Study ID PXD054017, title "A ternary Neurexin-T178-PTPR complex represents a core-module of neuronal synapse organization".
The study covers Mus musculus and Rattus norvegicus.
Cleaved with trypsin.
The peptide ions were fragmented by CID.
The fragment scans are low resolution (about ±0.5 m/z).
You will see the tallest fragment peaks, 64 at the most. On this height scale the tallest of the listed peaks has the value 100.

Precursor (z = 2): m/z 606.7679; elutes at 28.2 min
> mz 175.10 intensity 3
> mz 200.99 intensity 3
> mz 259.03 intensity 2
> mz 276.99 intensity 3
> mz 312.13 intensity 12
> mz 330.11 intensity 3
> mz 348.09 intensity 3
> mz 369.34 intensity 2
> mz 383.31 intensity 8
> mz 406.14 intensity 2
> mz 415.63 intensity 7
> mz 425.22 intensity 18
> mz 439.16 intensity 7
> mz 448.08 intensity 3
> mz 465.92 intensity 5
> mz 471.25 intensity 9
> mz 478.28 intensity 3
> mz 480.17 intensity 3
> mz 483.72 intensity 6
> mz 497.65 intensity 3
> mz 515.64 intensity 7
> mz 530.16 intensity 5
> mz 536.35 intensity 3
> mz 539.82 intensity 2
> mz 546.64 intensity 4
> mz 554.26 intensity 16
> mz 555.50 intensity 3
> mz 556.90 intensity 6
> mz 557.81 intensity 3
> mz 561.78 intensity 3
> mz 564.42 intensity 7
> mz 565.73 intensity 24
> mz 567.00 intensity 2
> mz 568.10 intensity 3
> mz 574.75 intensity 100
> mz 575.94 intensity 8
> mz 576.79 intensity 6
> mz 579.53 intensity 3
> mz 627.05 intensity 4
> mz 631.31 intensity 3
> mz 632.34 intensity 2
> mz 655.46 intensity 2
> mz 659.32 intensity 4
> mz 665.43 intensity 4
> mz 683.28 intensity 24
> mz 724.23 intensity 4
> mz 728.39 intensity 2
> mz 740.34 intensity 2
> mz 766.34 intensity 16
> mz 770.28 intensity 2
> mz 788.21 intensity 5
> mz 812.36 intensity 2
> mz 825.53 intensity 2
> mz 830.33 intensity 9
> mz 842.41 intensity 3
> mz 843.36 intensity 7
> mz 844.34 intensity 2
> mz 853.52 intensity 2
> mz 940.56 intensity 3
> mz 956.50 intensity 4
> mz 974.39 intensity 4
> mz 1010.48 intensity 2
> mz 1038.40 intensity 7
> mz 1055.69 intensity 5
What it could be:
- [Gln->pyro-Glu]-QAAEM[Oxidation]EELHR: 99%
Elemental formula: C49H77N15O19S
Mass error: -2.3 ppm
Fragment assignments: 683.28 -> y5; 425.22 -> y3; 554.26 -> y4; 312.13 -> y2; 830.33 -> y6; 471.25 -> y7-18(2+); 383.31 -> b4; 1038.40 -> b9; 415.63 -> y6(2+); 530.16 -> b5; 788.21 -> b7; 659.32 -> b6; 175.10 -> y1; 536.35 -> y4-18; 480.17 -> y7(2+); 770.28 -> b7-18; 812.36 -> y6-18